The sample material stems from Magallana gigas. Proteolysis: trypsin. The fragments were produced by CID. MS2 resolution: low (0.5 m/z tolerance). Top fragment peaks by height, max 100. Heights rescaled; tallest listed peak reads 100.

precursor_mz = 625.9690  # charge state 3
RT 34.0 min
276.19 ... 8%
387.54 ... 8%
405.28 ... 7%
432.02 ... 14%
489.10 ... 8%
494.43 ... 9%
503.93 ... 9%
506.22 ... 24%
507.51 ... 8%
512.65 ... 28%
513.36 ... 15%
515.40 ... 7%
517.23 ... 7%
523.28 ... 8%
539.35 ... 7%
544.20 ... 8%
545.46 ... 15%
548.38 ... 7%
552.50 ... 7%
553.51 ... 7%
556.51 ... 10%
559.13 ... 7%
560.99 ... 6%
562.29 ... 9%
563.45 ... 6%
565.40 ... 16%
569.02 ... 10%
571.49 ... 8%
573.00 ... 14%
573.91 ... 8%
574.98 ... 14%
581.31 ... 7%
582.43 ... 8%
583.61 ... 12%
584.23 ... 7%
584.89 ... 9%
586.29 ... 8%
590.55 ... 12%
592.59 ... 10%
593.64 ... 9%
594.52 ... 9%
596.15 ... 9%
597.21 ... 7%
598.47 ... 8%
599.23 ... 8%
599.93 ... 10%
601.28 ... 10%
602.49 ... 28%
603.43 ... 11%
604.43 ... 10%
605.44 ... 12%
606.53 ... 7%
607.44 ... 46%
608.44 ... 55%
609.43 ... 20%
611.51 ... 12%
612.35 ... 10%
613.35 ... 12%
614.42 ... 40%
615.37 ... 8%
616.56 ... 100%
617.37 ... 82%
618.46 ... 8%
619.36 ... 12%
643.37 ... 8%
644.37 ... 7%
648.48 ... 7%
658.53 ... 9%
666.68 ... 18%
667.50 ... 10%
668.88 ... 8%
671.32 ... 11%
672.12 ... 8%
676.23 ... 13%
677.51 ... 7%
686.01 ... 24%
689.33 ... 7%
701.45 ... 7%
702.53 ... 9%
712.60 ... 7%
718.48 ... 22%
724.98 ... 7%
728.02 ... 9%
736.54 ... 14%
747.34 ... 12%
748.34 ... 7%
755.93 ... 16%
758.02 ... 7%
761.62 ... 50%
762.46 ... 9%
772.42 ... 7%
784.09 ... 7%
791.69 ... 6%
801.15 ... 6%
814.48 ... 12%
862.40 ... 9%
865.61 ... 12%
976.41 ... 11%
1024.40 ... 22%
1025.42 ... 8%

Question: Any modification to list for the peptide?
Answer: Modifications to report: none.

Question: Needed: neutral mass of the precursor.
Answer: Applying (m/z − 1.00728) × 3 yields 1874.885 Da.

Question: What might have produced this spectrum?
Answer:
- KLDASQEQNDQITEEK, confident, 99%

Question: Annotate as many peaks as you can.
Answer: 608.44 -> y10-H2O^2; 506.22 -> y4; 686.01 -> b12^2; 565.40 -> b10^2; 736.54 -> b13^2; 865.61 -> b15^2 or y15-H2O^2; 619.36 -> y5; 747.34 -> y6; 976.41 -> y8; 601.28 -> y5-H2O; 862.40 -> y7; 276.19 -> y2; 643.37 -> b6; 405.28 -> y3; 724.98 -> y12^2; 772.42 -> b7; 515.40 -> b5; 748.34 -> y6 M+1

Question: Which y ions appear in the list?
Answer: y2, y3, y4, y5, y6, y7, y8 and y12.